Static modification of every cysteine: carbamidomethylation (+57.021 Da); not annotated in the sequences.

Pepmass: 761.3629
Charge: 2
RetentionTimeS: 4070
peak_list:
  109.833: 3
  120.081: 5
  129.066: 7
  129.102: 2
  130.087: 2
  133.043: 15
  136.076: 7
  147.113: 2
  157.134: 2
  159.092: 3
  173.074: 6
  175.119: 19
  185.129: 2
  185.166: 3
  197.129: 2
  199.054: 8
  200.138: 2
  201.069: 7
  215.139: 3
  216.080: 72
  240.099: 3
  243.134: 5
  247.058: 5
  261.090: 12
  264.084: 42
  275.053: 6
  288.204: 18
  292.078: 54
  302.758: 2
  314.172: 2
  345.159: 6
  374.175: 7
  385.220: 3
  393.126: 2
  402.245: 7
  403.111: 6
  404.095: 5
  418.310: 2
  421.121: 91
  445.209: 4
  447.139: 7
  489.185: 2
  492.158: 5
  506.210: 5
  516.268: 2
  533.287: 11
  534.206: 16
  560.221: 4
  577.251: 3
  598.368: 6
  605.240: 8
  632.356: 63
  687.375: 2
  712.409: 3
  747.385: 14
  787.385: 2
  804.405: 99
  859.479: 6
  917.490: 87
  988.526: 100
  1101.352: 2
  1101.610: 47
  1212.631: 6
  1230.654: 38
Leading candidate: CMELALGDVMNIR
Estimated confidence: 0.99
Modifications: only the fixed ones | Explained intensity: 81% | Bond coverage: 11 of 12 | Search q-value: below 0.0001 | Precursor neutral mass: 1520.711 Da | Stretches of unproven order: C1-M2
Peak identities: a1+ (133.043) | int(LA-CO) (157.134) | y1+ (175.119) | int(LA) (185.129) | int(EL-CO) (215.139) | int(EL) (243.134) | int(ME) (261.090) | a2+ (264.084) | y2+ (288.204) | b2+ (292.078) | int(ELA) (314.172) | int(VMN) (345.159) | int(MEL) (374.175) | y3-NH3+ (385.220) | a3+ (393.126) | y3+ (402.245) | b3-H2O+ (403.111) | b3+ (421.121) | int(MELA) (445.209) | a4+ (506.210) | y4+ (533.287) | b4+ (534.206) | a5+ (577.251) | b5+ (605.240) | y5+ (632.356) | y6+ (747.385) | y7-NH3+ (787.385) | y7+ (804.405) | y8+ (917.490) | y9+ (988.526) | y10+ (1101.610) | y11-H2O+ (1212.631) | y11+ (1230.654)

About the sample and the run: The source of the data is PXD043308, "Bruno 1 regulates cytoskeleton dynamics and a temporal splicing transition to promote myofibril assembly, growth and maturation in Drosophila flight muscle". The sample under study is from Drosophila melanogaster. Sample details: material: flight muscle. The proteins were cleaved with trypsin. Acquisition: HCD on Q Exactive HF.